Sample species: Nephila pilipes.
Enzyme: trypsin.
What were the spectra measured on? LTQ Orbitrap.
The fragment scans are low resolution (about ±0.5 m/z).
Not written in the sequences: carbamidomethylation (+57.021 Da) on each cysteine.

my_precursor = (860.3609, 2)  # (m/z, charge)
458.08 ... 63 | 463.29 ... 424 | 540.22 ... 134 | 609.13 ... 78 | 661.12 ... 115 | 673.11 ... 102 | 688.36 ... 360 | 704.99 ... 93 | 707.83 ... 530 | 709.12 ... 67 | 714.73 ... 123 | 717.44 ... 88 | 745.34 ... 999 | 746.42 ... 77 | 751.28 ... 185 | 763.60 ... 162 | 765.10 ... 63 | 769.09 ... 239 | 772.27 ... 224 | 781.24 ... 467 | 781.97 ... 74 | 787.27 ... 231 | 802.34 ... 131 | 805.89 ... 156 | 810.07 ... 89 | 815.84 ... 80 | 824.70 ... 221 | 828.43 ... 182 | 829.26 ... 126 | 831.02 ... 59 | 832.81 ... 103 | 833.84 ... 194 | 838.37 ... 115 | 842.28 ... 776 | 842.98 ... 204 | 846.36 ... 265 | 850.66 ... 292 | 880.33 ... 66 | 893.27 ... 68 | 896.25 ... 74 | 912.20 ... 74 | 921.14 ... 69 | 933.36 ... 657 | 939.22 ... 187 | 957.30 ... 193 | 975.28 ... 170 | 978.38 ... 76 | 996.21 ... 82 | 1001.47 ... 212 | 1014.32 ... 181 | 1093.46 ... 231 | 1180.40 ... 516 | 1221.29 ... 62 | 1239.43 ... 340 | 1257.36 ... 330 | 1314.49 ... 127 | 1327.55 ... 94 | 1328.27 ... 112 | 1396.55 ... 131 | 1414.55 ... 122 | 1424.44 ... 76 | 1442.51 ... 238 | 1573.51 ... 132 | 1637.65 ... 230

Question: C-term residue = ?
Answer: Residue: lysine (K).

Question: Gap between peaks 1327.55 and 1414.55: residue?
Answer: Gap: 87.00 | Match: serine (S) | Residue mass: 87.03

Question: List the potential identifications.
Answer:
#1 ASFSM(+15.99)SCSTGPQGQMK (confidence 0.99)

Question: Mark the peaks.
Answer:
ion	m/z
y(4)	463.29
b(5)	540.22
b(6)-18	609.13
y(6)	688.36
y(13)^2	707.83
y(7)	745.34
y(7) iso1	746.42
y(14)-18^2	772.27
y(14)^2	781.24
b(7)	787.27
y(15)-18^2	815.84
y(8)-18	828.43
y(8)	846.36
y(9)	933.36
b(9)-18	957.30
b(9)	975.28
b(10)-18	1014.32
y(10)	1093.46
y(11)	1180.40
b(12)-18	1239.43
b(12)	1257.36
b(13)	1314.49
y(12)	1327.55
y(13)-18	1396.55
y(13)	1414.55
b(14)-18	1424.44
b(14)	1442.51
b(15)	1573.51

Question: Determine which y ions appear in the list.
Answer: y4, y6, y7, y8, y9, y10, y11, y12, y13 and y14.

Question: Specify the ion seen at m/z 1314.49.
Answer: The ion b(13) accounts for m/z 1314.49: the first 13 residues (ASFSMSCSTGPQG), charge 1+.

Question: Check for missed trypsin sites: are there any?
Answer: None present.

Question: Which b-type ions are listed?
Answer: b5, b7, b9, b12, b13, b14 and b15.